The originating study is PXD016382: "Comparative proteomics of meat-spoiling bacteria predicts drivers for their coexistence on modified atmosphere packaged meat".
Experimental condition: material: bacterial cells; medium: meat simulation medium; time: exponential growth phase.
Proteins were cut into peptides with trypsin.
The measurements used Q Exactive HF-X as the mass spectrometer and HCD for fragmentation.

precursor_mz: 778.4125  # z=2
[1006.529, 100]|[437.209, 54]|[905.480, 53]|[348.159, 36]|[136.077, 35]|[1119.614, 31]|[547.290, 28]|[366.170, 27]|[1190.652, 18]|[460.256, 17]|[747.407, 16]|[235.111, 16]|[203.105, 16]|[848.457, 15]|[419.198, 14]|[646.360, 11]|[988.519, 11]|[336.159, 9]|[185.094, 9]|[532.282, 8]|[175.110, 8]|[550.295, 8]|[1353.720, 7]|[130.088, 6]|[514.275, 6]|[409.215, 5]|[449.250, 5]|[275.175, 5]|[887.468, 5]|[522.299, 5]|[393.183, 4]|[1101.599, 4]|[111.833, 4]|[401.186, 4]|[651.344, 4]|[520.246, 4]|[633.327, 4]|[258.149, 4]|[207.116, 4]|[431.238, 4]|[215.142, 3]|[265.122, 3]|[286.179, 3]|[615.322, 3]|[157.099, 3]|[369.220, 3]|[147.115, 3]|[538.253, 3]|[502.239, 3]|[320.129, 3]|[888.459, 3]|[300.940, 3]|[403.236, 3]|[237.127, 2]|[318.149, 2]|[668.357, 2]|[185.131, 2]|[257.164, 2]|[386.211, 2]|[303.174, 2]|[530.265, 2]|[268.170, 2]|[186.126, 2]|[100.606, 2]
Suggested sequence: TTYAITGTTVSGQQK
Assignment confidence: 99%
Runners-up: none
Mods: none; Theoretical neutral mass: 1554.7890 Da; Precursor error: +13.8 ppm; Cleavages seen: 13 of 14; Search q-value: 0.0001; Protein: DUF5590 domain-containing protein (C122C_0541, A0A9Q3SZV0); Observed mass: 1554.810 Da
Ions assigned:
[1006.529, 100] = y10|[437.209, 54] = b4|[905.480, 53] = y9|[348.159, 36] = b3-H2O|[136.077, 35] = imm(Y)|[1119.614, 31] = y11|[547.290, 28] = y5|[366.170, 27] = b3|[1190.652, 18] = y12|[460.256, 17] = y4|[747.407, 16] = y7|[235.111, 16] = internal YA|[203.105, 16] = b2|[848.457, 15] = y8|[419.198, 14] = b4-H2O|[646.360, 11] = y6|[988.519, 11] = y10-H2O|[336.159, 9] = internal TYA|[185.094, 9] = b2-H2O|[532.282, 8] = b5-H2O|[175.110, 8] = a2|[550.295, 8] = b5|[1353.720, 7] = y13|[130.088, 6] = y1-NH3|[514.275, 6] = n/a|[409.215, 5] = a4|[449.250, 5] = n/a|[275.175, 5] = y2|[887.468, 5] = y9-H2O|[522.299, 5] = a5|[393.183, 4] = n/a|[1101.599, 4] = y11-H2O|[111.833, 4] = n/a|[401.186, 4] = internal SGQQ|[651.344, 4] = b6|[520.246, 4] = n/a|[633.327, 4] = b6-H2O|[258.149, 4] = y2-NH3|[207.116, 4] = internal YA-CO|[431.238, 4] = n/a|[215.142, 3] = internal IT|[265.122, 3] = internal TY|[286.179, 3] = internal AIT|[615.322, 3] = n/a|[157.099, 3] = n/a|[369.220, 3] = n/a|[147.115, 3] = y1|[538.253, 3] = n/a|[502.239, 3] = n/a|[320.129, 3] = n/a|[888.459, 3] = y9-NH3|[300.940, 3] = n/a|[403.236, 3] = y3|[237.127, 2] = internal TY-CO|[318.149, 2] = internal TYA-H2O|[668.357, 2] = y13-H2O++|[185.131, 2] = internal AI|[257.164, 2] = y2-H2O|[386.211, 2] = y3-NH3|[303.174, 2] = n/a|[530.265, 2] = y5-NH3|[268.170, 2] = internal AIT-H2O|[186.126, 2] = n/a|[100.606, 2] = n/a